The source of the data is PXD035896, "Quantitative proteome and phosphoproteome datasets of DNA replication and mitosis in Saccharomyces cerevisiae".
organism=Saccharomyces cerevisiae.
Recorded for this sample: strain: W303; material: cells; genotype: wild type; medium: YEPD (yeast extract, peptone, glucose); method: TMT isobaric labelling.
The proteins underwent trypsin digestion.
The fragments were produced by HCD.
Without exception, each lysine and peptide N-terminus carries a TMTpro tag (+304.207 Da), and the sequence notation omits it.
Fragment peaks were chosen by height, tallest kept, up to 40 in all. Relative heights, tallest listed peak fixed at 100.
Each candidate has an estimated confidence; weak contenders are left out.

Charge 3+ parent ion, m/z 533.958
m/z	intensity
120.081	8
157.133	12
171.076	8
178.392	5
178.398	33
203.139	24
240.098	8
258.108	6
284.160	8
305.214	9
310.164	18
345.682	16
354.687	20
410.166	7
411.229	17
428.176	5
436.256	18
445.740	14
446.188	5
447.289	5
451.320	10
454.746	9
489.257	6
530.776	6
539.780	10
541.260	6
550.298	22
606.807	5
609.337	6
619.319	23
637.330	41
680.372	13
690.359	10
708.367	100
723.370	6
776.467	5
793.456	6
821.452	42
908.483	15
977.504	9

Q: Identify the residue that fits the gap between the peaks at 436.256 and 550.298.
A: Peak-to-peak difference 114.042; matches asparagine (N), residue mass 114.043.

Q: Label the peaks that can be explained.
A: y2+ 203.139, b1+ 436.256, b2+ 550.298, b3+ 637.330, b4+ 708.367, b5+ 821.452, b6+ 908.483, b3-H2O+ 619.319, b4-H2O+ 690.359, b7-H2O+ 977.504, a3+ 609.337, a4+ 680.372, a5+ 793.456, whole tag 305.214

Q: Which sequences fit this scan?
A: MNSALSSTSTLAI [0.99]

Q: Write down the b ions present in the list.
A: b1, b2, b3, b4, b5 and b6.

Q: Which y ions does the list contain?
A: y2.